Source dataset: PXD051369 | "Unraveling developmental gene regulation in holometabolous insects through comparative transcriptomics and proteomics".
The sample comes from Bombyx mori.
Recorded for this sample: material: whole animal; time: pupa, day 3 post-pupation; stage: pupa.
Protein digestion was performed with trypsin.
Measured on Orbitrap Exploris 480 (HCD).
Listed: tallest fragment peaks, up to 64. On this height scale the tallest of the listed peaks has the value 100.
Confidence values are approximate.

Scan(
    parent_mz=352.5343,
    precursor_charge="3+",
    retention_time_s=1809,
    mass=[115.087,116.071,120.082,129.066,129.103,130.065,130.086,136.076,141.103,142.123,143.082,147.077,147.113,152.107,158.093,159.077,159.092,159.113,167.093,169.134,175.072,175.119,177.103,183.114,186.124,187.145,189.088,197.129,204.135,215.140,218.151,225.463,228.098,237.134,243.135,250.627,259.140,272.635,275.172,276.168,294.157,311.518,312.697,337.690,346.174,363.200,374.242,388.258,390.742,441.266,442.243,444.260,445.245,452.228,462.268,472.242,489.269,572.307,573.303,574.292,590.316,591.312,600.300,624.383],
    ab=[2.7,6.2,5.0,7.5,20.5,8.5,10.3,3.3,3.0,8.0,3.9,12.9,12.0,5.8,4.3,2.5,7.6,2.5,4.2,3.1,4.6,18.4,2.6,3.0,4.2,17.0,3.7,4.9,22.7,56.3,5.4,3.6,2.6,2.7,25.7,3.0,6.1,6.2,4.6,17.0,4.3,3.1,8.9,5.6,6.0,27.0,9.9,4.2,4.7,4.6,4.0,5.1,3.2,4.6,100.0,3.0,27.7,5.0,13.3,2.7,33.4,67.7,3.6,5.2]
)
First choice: SSTGVH(cam)VIAK
Reliability: outside chance
Next best: SSTGVHVIAK(cam) (outside chance)
Localization is not certain.
Peaks accounted for for the first candidate: 147.113 y1; 218.151 y2; 624.383 y5; 312.697 y5^2; 390.742 y7^2; 441.266 y8^2; 175.072 b2; 129.103 y1-H2O; 130.086 y1-NH3; 147.077 a2